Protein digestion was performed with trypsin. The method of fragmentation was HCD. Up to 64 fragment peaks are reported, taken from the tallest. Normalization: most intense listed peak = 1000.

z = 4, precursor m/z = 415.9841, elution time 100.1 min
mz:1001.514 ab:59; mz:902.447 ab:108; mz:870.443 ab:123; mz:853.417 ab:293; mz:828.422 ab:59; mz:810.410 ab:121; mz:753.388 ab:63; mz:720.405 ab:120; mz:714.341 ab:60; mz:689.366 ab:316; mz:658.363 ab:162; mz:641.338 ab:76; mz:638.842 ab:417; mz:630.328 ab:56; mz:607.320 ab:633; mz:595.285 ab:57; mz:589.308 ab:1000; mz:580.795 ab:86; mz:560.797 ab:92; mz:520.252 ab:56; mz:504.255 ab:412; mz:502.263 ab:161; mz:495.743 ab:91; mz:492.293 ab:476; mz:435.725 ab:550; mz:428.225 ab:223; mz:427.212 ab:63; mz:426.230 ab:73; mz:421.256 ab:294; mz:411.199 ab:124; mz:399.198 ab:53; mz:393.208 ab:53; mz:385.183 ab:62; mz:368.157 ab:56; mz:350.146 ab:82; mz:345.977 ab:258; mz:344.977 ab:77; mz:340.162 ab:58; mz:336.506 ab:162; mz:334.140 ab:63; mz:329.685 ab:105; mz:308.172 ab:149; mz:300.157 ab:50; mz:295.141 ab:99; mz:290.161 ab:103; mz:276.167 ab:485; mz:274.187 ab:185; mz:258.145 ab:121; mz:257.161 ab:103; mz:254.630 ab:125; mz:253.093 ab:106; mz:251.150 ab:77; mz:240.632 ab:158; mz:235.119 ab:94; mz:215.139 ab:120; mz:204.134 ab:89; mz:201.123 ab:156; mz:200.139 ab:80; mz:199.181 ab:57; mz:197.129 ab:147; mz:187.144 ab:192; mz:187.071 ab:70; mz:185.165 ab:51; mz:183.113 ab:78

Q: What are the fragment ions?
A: y2 at 276.167; y4 at 502.263; y5 at 658.363; y5^2+ at 329.685; y7 at 870.443; y7^2+ at 435.725; y8^2+ at 504.255; y8^3+ at 336.506; y9^2+ at 560.797; y10^2+ at 589.308; y10^3+ at 393.208; y11^2+ at 638.842; y11^3+ at 426.230; y12^2+ at 689.366; y5-17 at 641.338; y7-17 at 853.417; y7-17^2+ at 427.212; y8-17^2+ at 495.743; y10-17^2+ at 580.795; y11-17^2+ at 630.328; internal-TV-18 at 183.113; internal-IT-28 at 187.144; internal-IT-18 at 197.129; internal-TV at 201.123; internal-IT at 215.139; internal-HP at 235.119; internal-IH at 251.150; internal-TVG at 258.145; internal-GIH at 308.172; internal-HPD at 350.146; internal-PDRPE at 595.285

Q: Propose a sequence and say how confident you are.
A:
#1 GLITVGIHPDRPETR, almost certain
Further peaks fit a co-eluting peptide: AKGNGPLDAFVR/3 at m/z 415.56, with b2 at 200.139; b3 at 257.161; y2 at 274.187; y3 at 421.256; b5 at 428.225; y4 at 492.293; y5 at 607.320; y6 at 720.405; b8 at 753.388